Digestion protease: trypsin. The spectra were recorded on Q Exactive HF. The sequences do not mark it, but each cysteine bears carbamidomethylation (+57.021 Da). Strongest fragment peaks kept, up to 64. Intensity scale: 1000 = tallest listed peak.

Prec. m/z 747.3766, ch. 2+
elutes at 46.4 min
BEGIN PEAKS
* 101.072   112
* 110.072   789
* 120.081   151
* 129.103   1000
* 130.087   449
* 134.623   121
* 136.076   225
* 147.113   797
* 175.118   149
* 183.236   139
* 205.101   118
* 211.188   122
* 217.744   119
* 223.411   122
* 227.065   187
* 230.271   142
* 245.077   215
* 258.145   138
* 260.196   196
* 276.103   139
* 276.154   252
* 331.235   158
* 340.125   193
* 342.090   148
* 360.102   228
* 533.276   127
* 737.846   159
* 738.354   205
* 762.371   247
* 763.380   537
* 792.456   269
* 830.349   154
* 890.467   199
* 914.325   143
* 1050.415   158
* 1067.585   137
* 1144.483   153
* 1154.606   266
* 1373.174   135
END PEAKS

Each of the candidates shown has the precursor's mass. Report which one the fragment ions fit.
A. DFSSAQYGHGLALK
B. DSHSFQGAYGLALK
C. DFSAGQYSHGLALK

Answer: B (DSHSFQGAYGLALK).

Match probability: 99%
Labelled peaks: 147.113 y1, 260.196 y2, 331.235 y3, 792.456 y8, 1067.585 y10, 1154.606 y11, 340.125 b3, 830.349 b8, 1050.415 b10, 129.103 y1-H2O, 130.087 y1-NH3, 738.354 precursor-H2O^2, 101.072 imm(Q), 110.072 imm(H), 120.081 imm(F), 136.076 imm(Y)